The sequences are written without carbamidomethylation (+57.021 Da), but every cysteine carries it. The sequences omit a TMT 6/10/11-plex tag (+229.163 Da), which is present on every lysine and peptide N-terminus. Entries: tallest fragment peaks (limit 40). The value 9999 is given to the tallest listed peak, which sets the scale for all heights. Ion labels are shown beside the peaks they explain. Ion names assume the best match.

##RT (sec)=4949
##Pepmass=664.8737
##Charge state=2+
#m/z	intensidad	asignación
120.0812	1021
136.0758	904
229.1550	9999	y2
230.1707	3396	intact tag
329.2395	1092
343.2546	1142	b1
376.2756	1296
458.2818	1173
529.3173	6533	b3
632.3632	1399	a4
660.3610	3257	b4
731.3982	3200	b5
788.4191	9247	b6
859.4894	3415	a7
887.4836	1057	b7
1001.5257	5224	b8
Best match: LGEMAGVNVPL
Posterior probability: 0.99
Next best: -
Mods: only the fixed ones | Error: -3.3 ppm | Explained intensity: 90% | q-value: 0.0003 | Protein: Sarcosine dehydrogenase, mitochondrial isoform X1 (sardh, A0AC58GJ37) | Order not fixed by the main ion series: G2-E3, P10-L11

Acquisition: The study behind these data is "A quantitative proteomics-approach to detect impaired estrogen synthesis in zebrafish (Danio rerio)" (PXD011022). Sample source (organism): Danio rerio. Recorded for this sample: material: liver; time: 21 days exposure. enzyme=trypsin. The experiment used Q Exactive as its mass spectrometer.